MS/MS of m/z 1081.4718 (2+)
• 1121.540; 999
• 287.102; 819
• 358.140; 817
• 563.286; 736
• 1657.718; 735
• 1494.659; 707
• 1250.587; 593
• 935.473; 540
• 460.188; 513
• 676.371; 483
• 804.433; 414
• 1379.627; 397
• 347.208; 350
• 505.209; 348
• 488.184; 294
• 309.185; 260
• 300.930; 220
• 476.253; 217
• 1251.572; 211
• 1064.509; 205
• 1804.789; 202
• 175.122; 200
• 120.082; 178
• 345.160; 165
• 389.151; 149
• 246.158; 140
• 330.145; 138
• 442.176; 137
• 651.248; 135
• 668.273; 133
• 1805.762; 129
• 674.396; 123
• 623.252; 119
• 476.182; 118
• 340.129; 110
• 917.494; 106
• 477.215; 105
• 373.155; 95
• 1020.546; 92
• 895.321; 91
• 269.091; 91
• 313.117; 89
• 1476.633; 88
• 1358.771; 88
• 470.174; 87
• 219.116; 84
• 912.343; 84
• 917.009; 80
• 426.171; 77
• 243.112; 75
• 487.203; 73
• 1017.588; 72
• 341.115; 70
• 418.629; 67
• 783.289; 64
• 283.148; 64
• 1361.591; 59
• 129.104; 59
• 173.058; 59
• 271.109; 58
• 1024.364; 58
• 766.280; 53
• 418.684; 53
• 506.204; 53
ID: DGNAFYDEEGEMQLSETAR
Estimated probability: 0.99
Calculated mass: 2160.8906 Da
Precursor error: +17.8 ppm
Matched intensity: 78%
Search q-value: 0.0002
Species: Carnobacterium maltaromaticum
Order taken from the database: D1-G2
Matched peaks: 175.122 y(1), 246.158 y(2), 347.208 y(3), 476.253 y(4), 563.286 y(5), 676.371 y(6), 804.433 y(7), 935.473 y(8), 1064.509 y(9), 1121.540 y(10), 1250.587 y(11), 1379.627 y(12), 1494.659 y(13), 1657.718 y(14), 1804.789 y(15), 173.058 b(2), 287.102 b(3), 358.140 b(4), 505.209 b(5), 668.273 b(6), 912.343 b(8), 1476.633 y(13)-H2O, 269.091 b(3)-H2O, 340.129 b(4)-H2O, 341.115 b(4)-NH3, 487.203 b(5)-H2O, 488.184 b(5)-NH3, 651.248 b(6)-NH3, 766.280 b(7)-NH3, 895.321 b(8)-NH3, 1024.364 b(9)-NH3, 330.145 a(4), 477.215 a(5), 219.116 int(AF), 243.112 int(GNA), 389.151 int(EMQ), 426.171 int(FYD), 120.082 imm(F)

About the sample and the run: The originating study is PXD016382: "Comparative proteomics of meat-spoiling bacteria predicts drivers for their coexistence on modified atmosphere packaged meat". The peptides result from digestion with trypsin. Setup: Q Exactive HF-X, HCD.